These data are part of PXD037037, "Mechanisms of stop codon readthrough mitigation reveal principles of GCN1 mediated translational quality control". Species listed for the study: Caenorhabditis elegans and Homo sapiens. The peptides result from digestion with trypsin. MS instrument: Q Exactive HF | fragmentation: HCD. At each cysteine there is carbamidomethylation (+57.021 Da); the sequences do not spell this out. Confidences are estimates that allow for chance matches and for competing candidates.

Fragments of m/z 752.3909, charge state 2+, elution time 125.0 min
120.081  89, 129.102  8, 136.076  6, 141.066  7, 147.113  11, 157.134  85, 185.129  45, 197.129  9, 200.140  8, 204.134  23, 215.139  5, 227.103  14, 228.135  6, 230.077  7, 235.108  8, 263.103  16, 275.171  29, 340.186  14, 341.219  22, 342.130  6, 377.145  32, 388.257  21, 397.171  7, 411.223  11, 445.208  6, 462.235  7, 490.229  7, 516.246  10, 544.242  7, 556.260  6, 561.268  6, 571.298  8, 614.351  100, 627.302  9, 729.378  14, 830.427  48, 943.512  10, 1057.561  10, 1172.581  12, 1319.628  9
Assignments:
y1 +K: 147.113
y2 +G: 204.134
y3 +A: 275.171
y4 +L: 388.257
y6 +PE: 614.351
y7 +D: 729.378
y8 +T: 830.427
y9 +I: 943.512
y10 +N: 1057.561
y11 +D: 1172.581
b2 +AI: 185.129
b5 +FDN: 561.268
y1-H2O: 129.102
b5-NH3: 544.242
a2: 157.134
int IT-H2O: 197.129
int NI-CO: 200.140
int IT: 215.139
int PE: 227.103
int NI: 228.135
int DN: 230.077
int FD-CO: 235.108
int FD: 263.103
int PEL: 340.186
int DPE: 342.130
int FDN: 377.145
int PELA: 411.223
int IFDN: 490.229
Imm-F: 120.081
Interpretation: AIFDNITDPELAGK (99%)
Modifications: none | Molecular formula: C67H106N16O23 | Taxon: Caenorhabditis elegans | Measured neutral mass: 1502.767 Da | Stretches of unproven order: A1-I2, P9-E10